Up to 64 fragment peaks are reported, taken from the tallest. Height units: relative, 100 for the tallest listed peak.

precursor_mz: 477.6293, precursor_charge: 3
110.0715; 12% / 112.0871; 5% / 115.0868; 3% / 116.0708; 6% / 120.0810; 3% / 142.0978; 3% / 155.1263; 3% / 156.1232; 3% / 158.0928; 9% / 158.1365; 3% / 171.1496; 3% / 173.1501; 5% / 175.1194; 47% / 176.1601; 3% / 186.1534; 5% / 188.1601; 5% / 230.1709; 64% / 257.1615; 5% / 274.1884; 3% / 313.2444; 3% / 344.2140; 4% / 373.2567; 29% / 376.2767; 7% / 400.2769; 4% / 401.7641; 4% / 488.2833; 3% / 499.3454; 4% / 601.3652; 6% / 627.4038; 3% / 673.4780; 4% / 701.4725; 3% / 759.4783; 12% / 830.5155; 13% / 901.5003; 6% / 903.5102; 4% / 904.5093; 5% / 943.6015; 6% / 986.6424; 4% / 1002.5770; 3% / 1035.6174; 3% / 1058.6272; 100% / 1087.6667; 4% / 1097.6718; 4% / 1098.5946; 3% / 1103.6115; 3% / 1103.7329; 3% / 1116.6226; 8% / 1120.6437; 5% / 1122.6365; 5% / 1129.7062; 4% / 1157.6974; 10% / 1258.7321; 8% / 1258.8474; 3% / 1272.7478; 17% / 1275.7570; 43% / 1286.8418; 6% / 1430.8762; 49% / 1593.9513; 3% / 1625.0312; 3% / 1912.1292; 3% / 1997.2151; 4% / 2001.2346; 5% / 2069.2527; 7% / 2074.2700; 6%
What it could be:
- (tmt)-NK(tmt)ELDVVR | 99%
Molecular formula: C57[13C]8H113N15[15N]2O18 | Theoretical neutral mass: 1429.8659 Da | Intensity explained: 59% | Bond coverage: 7 of 7 | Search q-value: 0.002 | Protein match: Formin-like protein 2 (FMNL2, Q96PY5) | Organism: Homo sapiens | Observed mass: 1429.866 Da
Explained peaks:
175.12	y1
274.19	y2
373.26	y3
488.28	y4
601.37	y5
1087.67	y7
344.21	b1
701.47	b2
830.52	b3
943.60	b4
1058.63	b5
1157.70	b6
158.09	y1-NH3
257.16	y2-NH3
673.48	a2
1129.71	a6
1430.88	p
112.09	imm. R-NH3
230.17	tag ion

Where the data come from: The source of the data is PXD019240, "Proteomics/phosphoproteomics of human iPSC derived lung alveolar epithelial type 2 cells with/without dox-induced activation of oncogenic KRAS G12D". The sample material stems from Homo sapiens. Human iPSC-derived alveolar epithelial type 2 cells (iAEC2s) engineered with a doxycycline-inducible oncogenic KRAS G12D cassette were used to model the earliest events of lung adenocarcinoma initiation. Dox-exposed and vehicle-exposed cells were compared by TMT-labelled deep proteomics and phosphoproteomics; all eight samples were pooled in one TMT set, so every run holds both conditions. Sample conditions: strain: iPSC line with NKX2-1 GFP and SFTPC tdTomato reporters; material: iPSC-derived alveolar epithelial type 2 cells; genotype: doxycycline-inducible KRAS G12D in AAVS1; extract: whole proteome; tmt mix: doxycycline vs vehicle. Enzymatic digestion was performed using trypsin. The instrument used was Q Exactive HF-X. Fragments with a clear isotope pattern were recalculated as singly charged ions.